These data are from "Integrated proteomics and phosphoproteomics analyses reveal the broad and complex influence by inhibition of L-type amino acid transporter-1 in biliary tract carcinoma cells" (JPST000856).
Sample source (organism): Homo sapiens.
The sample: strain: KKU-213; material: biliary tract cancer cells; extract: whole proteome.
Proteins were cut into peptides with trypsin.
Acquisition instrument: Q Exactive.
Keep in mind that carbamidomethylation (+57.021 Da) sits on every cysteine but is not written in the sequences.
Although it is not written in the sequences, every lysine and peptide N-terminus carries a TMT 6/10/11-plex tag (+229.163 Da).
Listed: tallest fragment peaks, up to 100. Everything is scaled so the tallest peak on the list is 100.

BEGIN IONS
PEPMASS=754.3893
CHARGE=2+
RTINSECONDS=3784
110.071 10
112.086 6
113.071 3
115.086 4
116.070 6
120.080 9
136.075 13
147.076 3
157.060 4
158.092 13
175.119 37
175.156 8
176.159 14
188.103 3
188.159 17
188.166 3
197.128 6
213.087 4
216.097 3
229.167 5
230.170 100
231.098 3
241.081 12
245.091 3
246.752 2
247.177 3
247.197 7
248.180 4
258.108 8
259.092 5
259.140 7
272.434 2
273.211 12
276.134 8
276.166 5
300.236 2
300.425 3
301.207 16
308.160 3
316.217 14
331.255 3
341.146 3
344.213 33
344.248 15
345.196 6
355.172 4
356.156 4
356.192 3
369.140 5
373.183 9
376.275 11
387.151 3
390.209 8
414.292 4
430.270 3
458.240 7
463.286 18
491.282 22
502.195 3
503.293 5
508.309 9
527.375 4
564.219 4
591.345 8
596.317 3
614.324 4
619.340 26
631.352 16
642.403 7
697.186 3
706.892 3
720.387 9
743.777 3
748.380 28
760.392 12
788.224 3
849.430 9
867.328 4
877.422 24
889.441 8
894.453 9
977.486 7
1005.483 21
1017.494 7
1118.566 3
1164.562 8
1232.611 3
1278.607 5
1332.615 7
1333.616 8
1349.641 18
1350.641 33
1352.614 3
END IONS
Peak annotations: 175.119 y1+; 276.166 y2+; 390.209 y3+; 503.293 y4+; 631.352 y5+; 760.392 y6+; 889.441 y7+; 1017.494 y8+; 1164.562 y9+; 344.213 b1+; 491.282 b2+; 619.340 b3+; 748.380 b4+; 877.422 b5+; 1005.483 b6+; 1118.566 b7+; 1232.611 b8+; 158.092 y1-NH3+; 259.140 y2-NH3+; 373.183 y3-NH3+; 614.324 y5-NH3+; 316.217 a1+; 463.286 a2+; 591.345 a3+; 720.387 a4+; 849.430 a5+; 977.486 a6+; 356.192 internal QIN; 369.140 internal QEE-H2O; 387.151 internal QEE; 112.086 R-NH3 immonium; 120.080 F immonium; 230.170 tag ion
Likeliest peptide: NFQEEQINTR
Confidence: 0.99
Other contenders: none in contention
PTMs: only the fixed ones
Elemental formula: C61[13C]4H103N18[15N]O22
Bonds covered: 9 of 9
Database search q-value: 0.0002
Protein match: DnaJ homolog subfamily C member 10 (DNAJC10, Q8IXB1)
Protein positions: 757-766
Protein's organism: Homo sapiens
Measured neutral mass: 1506.764 Da
Residues whose order the peaks leave open: none
Another precursor seems to contribute: ALLDSSENCDR/2 at m/z 754.86, with 414.292 b2+; 527.375 b3+; 564.219 y4+; 642.403 b4+; 867.328 y7+